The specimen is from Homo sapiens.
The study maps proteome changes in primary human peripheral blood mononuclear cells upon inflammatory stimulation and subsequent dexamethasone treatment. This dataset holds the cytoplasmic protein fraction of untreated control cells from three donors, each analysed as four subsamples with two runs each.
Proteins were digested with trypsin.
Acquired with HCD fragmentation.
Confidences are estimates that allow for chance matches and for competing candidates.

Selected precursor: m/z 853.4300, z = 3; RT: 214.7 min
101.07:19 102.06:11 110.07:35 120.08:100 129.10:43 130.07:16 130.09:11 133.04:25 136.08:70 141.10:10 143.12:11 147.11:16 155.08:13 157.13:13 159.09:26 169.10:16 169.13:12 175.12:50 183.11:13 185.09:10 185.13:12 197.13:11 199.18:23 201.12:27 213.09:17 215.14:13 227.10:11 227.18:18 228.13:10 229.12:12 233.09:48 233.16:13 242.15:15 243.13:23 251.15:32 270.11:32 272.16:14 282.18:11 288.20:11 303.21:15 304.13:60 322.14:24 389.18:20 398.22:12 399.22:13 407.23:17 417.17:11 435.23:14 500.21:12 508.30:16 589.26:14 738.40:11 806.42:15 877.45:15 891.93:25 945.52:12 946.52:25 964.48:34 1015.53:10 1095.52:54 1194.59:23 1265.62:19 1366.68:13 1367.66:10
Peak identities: 175.12 = y1 +R | 303.21 = y2 +K | 806.42 = y6 | 877.45 = y7 +A | 964.48 = y8 +S | 1095.52 = y9 +M | 1194.59 = y10 +V | 1265.62 = y11 +A | 1366.68 = y12 +T | 891.93 = y16^2 | 322.14 = b3 +YSA | 435.23 = b4 +L | 233.09 = b2-H2O | 304.13 = b3-H2O | 407.23 = a4 | 157.13 = internal AL-CO | 169.13 = internal VP-CO | 185.09 = internal PD-CO | 185.13 = internal AL | 197.13 = internal VP | 199.18 = internal LI-CO | 201.12 = internal EV-CO | 213.09 = internal PD | 215.14 = internal IE-CO | 227.18 = internal LI | 229.12 = internal EV | 243.13 = internal IE | 270.11 = internal PDG | 272.16 = internal SAL | 589.26 = internal PDGFTA | 102.06 = immonium E | 120.08 = immonium F | 136.08 = immonium Y | 159.09 = immonium W
Proposed sequence: YSALIEVPDGFTAVMSASTWEKR [fairly confident]
PTMs: none
Formula: C115H176N28O36S
Precursor mass error: +6.2 ppm
Backbone bonds with an ion: 12 of 22
From protein: Aminopeptidase B (RNPEP, Q9H4A4)
Position in protein: 191-213
Protein's organism: Homo sapiens